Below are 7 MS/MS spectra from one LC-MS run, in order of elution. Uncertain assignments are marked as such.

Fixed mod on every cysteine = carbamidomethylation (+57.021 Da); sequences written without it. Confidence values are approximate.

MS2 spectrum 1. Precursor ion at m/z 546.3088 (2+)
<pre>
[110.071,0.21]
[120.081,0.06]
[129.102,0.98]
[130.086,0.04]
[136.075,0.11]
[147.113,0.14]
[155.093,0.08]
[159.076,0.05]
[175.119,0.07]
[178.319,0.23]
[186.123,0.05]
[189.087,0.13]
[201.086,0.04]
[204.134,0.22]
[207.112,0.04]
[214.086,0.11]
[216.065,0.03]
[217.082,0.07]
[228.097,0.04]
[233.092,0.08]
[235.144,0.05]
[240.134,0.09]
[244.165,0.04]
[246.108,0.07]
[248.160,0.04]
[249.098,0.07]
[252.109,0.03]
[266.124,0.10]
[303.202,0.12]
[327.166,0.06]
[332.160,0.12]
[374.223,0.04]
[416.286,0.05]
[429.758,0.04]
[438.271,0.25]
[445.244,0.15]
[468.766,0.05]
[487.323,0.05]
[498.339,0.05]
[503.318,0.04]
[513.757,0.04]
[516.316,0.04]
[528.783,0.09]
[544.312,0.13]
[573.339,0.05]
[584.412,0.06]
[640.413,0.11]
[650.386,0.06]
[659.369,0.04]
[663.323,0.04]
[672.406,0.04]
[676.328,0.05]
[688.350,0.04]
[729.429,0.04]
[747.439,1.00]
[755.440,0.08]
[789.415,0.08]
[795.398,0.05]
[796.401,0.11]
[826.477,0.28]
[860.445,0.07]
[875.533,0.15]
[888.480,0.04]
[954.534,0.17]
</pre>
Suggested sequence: SEKPYALVGK (99%)
PTMs: none
Annotated peaks: 129.102 -> y1-H2O, 130.086 -> y1-NH3, 136.075 -> Y immonium, 147.113 -> y1, 186.123 -> y2-H2O, 189.087 -> a2, 204.134 -> y2, 217.082 -> b2, 244.165 -> y5++, 303.202 -> y3, 327.166 -> b3-H2O, 332.160 -> int PYA, 374.223 -> y7++, 416.286 -> y4, 429.758 -> y8-NH3++, 438.271 -> y8++, 445.244 -> int PYAL, 487.323 -> y5, 544.312 -> int PYALV, 650.386 -> y6, 676.328 -> b6, 747.439 -> y7, 789.415 -> b7, 875.533 -> y8, 888.480 -> b8

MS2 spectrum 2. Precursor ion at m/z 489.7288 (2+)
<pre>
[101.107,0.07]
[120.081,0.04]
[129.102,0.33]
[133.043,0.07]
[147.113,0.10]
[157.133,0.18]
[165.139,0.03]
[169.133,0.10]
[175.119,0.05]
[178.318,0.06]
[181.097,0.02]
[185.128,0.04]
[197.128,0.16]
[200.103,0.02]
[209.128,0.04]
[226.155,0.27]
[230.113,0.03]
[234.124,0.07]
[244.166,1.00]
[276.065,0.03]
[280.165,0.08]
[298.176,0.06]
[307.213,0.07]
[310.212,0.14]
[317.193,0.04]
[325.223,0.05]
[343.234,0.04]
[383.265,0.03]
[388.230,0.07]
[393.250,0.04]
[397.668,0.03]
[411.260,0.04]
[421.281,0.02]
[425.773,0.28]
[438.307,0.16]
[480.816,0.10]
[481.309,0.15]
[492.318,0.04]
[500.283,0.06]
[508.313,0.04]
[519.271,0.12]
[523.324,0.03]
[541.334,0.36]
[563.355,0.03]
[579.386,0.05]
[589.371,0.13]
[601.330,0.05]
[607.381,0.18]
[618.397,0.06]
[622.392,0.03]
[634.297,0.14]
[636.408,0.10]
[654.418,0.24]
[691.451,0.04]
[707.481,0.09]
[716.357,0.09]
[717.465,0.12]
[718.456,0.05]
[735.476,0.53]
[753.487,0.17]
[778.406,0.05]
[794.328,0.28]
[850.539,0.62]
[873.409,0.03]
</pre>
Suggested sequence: ALCDMAAAR (90%)
PTMs: only the fixed ones
Annotated peaks: 133.043 -> C(cam) immonium, 157.133 -> a2, 175.119 -> y1, 185.128 -> b2, 317.193 -> y3, 388.230 -> y4, 397.668 -> y7++, 519.271 -> y5, 634.297 -> y6, 794.328 -> y7
Likely co-fragmented peptide: KPVLPTVPK (2+, m/z 489.82): 147.113 -> y1, 226.155 -> b2, 244.166 -> y2, 325.223 -> b3, 343.234 -> y3, 438.307 -> b4, 541.334 -> y5, 636.408 -> b6, 654.418 -> y6, 735.476 -> b7, 753.487 -> y7, 850.539 -> y8

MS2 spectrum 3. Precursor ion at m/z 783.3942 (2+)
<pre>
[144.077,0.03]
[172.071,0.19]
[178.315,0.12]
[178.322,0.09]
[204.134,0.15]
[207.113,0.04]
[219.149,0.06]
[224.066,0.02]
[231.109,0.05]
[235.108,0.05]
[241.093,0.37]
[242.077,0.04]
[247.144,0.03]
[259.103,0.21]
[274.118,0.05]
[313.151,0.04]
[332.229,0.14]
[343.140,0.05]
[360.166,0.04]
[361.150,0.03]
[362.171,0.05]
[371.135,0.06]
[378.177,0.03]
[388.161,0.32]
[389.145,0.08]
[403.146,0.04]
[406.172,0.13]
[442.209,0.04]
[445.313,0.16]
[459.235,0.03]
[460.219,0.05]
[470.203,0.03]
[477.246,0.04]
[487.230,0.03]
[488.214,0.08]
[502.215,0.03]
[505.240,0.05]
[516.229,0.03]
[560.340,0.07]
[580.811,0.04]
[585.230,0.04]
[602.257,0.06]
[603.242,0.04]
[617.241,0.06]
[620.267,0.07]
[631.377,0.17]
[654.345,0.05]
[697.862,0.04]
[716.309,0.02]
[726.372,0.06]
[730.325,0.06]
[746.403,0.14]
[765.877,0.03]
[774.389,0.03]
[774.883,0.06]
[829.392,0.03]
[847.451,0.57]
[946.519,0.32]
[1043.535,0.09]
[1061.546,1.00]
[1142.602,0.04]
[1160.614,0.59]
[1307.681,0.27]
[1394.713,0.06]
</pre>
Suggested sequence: NGSFVDVTDADLKGK (99%)
PTMs: none
Annotated peaks: 144.077 -> a2, 172.071 -> b2, 204.134 -> y2, 207.113 -> int SF-CO, 219.149 -> int FV-CO, 231.109 -> a3, 235.108 -> int SF, 241.093 -> b3-H2O, 242.077 -> b3-NH3, 247.144 -> int FV, 259.103 -> b3, 332.229 -> y3, 362.171 -> int FVD, 378.177 -> a4, 388.161 -> b4-H2O, 389.145 -> b4-NH3, 403.146 -> int TDAD, 406.172 -> b4, 445.313 -> y4, 477.246 -> a5, 487.230 -> b5-H2O, 488.214 -> b5-NH3, 505.240 -> b5, 560.340 -> y5, 580.811 -> y11++, 602.257 -> b6-H2O, 603.242 -> b6-NH3, 620.267 -> b6, 631.377 -> y6, 654.345 -> y12++, 697.862 -> y13++, 726.372 -> y14++, 746.403 -> y7, 774.389 -> prec-H2O++, 774.883 -> prec-NH3++, 847.451 -> y8, 946.519 -> y9, 1043.535 -> y10-H2O, 1061.546 -> y10, 1142.602 -> y11-H2O, 1160.614 -> y11, 1307.681 -> y12, 1394.713 -> y13

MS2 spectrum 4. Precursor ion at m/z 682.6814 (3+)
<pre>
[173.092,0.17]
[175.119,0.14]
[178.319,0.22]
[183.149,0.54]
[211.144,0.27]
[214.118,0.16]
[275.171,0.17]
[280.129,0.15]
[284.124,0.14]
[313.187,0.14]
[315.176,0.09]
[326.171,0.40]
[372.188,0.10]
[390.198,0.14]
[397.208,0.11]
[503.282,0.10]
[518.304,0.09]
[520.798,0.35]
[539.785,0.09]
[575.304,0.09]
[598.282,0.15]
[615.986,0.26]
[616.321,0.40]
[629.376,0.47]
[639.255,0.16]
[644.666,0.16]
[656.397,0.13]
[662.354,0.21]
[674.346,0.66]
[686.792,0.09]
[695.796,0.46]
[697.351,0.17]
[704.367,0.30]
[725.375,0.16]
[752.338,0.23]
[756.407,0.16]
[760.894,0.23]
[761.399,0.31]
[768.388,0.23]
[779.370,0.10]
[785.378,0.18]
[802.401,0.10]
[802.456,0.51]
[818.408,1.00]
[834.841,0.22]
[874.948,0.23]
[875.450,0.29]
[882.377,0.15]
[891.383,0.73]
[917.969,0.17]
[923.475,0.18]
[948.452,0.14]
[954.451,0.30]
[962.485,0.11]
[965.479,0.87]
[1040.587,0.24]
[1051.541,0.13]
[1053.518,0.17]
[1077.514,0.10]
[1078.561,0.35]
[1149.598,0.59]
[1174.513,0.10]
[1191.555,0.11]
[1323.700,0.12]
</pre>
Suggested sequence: M(+15.99)GKNPIVVNDCPGFLVNR (90%)
PTMs: oxidation on M1
Annotated peaks: 175.119 -> y1, 756.407 -> b7, 802.456 -> y7, 962.485 -> y8, 1077.514 -> y9, 1191.555 -> y10
Likely co-fragmented peptide: ISGEEDRYSHTDLYDFQGNIDGAK (4+, m/z 683.31): 275.171 -> y3, 390.198 -> y4, 503.282 -> y5, 674.346 -> y7, 802.401 -> y8, 1174.513 -> b10

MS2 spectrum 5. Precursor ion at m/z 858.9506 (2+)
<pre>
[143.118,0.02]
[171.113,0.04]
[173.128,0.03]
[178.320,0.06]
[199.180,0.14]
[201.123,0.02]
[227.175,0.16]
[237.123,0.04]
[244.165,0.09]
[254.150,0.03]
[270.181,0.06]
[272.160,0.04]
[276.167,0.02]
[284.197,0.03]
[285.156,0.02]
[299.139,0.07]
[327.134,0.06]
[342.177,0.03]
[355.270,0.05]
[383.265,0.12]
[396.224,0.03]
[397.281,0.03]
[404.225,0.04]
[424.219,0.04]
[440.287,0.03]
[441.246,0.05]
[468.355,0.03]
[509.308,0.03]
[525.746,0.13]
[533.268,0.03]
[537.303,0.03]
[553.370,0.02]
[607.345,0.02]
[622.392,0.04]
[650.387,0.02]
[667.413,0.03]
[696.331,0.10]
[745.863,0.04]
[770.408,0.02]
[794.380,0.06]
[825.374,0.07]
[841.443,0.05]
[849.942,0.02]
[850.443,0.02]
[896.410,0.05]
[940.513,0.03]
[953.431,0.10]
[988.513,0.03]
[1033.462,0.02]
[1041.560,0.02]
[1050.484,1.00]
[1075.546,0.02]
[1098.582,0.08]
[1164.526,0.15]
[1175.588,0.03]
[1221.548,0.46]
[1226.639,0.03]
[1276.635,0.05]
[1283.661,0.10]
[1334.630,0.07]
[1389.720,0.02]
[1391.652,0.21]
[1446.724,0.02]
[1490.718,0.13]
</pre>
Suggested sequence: LIVGLGNPGAEYEQTR (99%)
PTMs: none
Annotated peaks: 199.180 -> a2, 227.175 -> b2, 270.181 -> int IVG, 276.167 -> y2, 285.156 -> int LGN, 342.177 -> int GLGN, 355.270 -> a4, 383.265 -> b4, 404.225 -> y3, 525.746 -> y9++, 533.268 -> y4, 553.370 -> b6, 650.387 -> b7-NH3, 667.413 -> b7, 696.331 -> y5, 745.863 -> y14++, 825.374 -> y6, 849.942 -> prec-H2O++, 850.443 -> prec-NH3++, 896.410 -> y7, 953.431 -> y8, 1033.462 -> y9-NH3, 1050.484 -> y9, 1164.526 -> y10, 1221.548 -> y11, 1334.630 -> y12, 1391.652 -> y13, 1490.718 -> y14
Likely co-fragmented peptide: AVTYGQGTVAYSYIPK (2+, m/z 859.44): 171.113 -> b2, 244.165 -> y2, 272.160 -> b3, 607.345 -> y5, 770.408 -> y6, 841.443 -> y7, 940.513 -> y8, 1041.560 -> y9, 1098.582 -> y10, 1226.639 -> y11, 1283.661 -> y12, 1446.724 -> y13

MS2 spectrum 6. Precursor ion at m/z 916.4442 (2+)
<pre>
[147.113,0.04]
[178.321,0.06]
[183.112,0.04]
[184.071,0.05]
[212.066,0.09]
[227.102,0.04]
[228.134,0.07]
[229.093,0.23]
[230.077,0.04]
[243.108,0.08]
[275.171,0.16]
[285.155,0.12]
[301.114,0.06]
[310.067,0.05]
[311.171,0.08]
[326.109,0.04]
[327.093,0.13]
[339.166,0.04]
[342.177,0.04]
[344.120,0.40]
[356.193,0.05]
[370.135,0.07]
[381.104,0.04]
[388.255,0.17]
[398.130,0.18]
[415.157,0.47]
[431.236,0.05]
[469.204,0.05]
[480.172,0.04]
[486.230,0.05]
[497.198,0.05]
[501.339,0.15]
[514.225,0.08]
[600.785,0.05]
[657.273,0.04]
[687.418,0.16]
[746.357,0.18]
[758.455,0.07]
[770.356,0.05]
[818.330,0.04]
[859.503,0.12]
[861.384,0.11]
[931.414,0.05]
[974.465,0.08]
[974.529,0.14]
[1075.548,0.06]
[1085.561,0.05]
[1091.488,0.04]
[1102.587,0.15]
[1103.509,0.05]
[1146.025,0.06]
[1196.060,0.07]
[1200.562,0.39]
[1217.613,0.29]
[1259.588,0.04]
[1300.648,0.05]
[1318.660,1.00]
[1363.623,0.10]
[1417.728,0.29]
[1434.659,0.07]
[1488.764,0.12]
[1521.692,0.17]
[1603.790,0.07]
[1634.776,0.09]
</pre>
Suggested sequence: NNDAVTDQDTAWLLGAK (50%); alternatively NNDAVTDQDTAWLIGAK (50%)
The sequence fits with Ile and with Leu.
Annotated peaks (first sequence): 147.113 -> y1, 212.066 -> b2-NH3, 229.093 -> b2, 230.077 -> int ND, 275.171 -> y3, 301.114 -> int NDA, 326.109 -> b3-H2O, 327.093 -> b3-NH3, 344.120 -> b3, 388.255 -> y4, 398.130 -> b4-NH3, 415.157 -> b4, 486.230 -> a5, 497.198 -> b5-NH3, 501.339 -> y5, 514.225 -> b5, 687.418 -> y6, 758.455 -> y7, 859.503 -> y8, 974.529 -> y9, 1085.561 -> y10-NH3, 1102.587 -> y10, 1217.613 -> y11, 1300.648 -> y12-H2O, 1318.660 -> y12, 1417.728 -> y13, 1488.764 -> y14, 1603.790 -> y15
Likely co-fragmented peptide: INGAVGNYNAHLSAYPEIDWEANAR (3+, m/z 915.77): 228.134 -> b2, 285.155 -> b3, 356.193 -> b4, 431.236 -> y4, 746.357 -> y6, 861.384 -> y7, 974.465 -> b10, 1103.509 -> y9, 1200.562 -> y10, 1363.623 -> y11, 1434.659 -> y12, 1521.692 -> y13, 1634.776 -> y14

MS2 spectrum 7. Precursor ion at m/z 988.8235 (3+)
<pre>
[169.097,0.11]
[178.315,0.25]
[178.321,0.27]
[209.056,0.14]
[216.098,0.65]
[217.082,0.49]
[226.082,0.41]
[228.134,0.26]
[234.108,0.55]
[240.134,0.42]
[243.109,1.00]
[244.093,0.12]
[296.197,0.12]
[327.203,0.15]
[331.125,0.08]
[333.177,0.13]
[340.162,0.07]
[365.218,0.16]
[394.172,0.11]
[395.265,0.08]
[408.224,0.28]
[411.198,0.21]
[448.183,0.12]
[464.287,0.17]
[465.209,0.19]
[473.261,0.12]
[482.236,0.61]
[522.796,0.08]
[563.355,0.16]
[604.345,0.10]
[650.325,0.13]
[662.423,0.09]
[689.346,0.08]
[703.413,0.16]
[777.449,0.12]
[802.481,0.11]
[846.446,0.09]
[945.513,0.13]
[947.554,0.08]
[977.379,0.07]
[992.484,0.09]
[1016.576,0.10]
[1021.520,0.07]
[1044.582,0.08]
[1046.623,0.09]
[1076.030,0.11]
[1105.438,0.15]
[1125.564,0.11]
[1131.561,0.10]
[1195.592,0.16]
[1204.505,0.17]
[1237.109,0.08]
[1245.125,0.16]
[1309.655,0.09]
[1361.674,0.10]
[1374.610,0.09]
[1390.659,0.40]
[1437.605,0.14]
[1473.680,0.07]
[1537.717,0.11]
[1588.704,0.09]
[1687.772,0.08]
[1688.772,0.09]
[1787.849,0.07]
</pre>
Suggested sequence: NQPAAPAPVVVVDGLVSSHTSTSSSDQVQS (90%)
PTMs: none
Annotated peaks: 169.097 -> int PA, 216.098 -> y2-H2O, 217.082 -> y2-NH3, 226.082 -> b2-NH3, 228.134 -> int QV, 234.108 -> y2, 240.134 -> int PAA, 243.109 -> b2, 244.093 -> int DQ, 296.197 -> int PVV, 331.125 -> int SDQ, 333.177 -> y3, 340.162 -> b3, 365.218 -> int PAPV, 394.172 -> b4-NH3, 395.265 -> int PVVV, 408.224 -> int PAAPA, 411.198 -> b4, 464.287 -> int PAPVV, 465.209 -> b5-NH3, 482.236 -> b5, 563.355 -> int PAPVVV, 650.325 -> b7, 846.446 -> b9, 945.513 -> b10, 1044.582 -> b11, 1361.674 -> y28++, 1437.605 -> y14, 1688.772 -> y17-H2O

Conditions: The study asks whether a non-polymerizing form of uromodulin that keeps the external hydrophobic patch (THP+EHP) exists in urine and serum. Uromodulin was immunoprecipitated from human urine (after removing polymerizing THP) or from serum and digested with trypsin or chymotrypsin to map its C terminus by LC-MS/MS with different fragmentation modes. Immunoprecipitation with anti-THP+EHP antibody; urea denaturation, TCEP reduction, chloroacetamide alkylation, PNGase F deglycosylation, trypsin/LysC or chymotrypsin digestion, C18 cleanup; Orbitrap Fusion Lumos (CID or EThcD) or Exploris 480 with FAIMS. Sample conditions: organism: Homo sapiens; method: Orbitrap Fusion Lumos, trypsin digest, EThcD. The protease here was trypsin. Which fragmentation method? HCD.